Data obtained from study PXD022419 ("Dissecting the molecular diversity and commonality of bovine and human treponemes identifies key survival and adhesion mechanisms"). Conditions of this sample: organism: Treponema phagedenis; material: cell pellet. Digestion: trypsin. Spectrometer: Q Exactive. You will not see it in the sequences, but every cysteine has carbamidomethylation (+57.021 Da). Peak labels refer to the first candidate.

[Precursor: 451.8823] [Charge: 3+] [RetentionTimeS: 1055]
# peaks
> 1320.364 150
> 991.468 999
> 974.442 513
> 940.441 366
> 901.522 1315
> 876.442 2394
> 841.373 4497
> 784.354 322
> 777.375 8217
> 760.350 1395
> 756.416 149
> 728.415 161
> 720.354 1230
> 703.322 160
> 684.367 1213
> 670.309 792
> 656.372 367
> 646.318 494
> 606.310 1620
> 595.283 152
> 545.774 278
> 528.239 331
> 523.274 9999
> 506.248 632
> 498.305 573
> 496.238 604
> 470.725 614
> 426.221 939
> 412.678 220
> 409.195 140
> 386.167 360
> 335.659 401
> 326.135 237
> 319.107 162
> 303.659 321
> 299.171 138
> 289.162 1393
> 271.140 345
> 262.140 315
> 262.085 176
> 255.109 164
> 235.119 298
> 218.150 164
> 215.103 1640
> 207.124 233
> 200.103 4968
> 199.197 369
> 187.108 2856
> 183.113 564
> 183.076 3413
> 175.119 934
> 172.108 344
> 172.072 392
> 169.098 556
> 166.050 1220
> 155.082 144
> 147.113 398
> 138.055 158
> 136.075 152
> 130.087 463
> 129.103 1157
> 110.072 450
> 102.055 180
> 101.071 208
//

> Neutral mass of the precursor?
1352.625 Da, the result of (m/z minus 1.00728) times 3.

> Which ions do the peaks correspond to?
  175.119 y_1
  289.162 y_2
  426.221 y_3
  523.274 y_4
  262.140 y_4++
  670.309 y_5
  335.659 y_5++
  784.354 y_6
  841.373 y_7
  940.441 y_8
  470.725 y_8++
  528.239 y_9++
  200.103 b_2
  299.171 b_3
  409.195 y_3-NH3
  506.248 y_4-NH3
  606.310 y_5-CH4SO
  303.659 y_5-CH4SO++
  720.354 y_6-CH4SO
  777.375 y_7-CH4SO
  412.678 y_7-NH3++
  876.442 y_8-CH4SO
  991.468 y_9-CH4SO
  183.076 b_2-NH3
  496.238 b_5-NH3
  172.108 a_2
  172.072 int(GN)
  187.108 int(VD-CO)
  207.124 int(PH-CO)
  215.103 int(VD)
  235.119 int(PH)
  262.085 int(NM[+15.9949])
  271.140 int(VGN)
  319.107 int(GNM[+15.9949])
  386.167 int(DVGN)
  101.071 Imm-Q
  110.072 Imm-H

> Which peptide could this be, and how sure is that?
  AQVDVGNM[+15.9949]PHNR: 0.99

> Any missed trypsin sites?
Zero.

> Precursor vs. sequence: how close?
Theory gives m/z 451.8825; the error is then -0.3 ppm.

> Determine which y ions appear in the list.
y1, y2, y3, y4, y5, y6, y7, y8 and y9.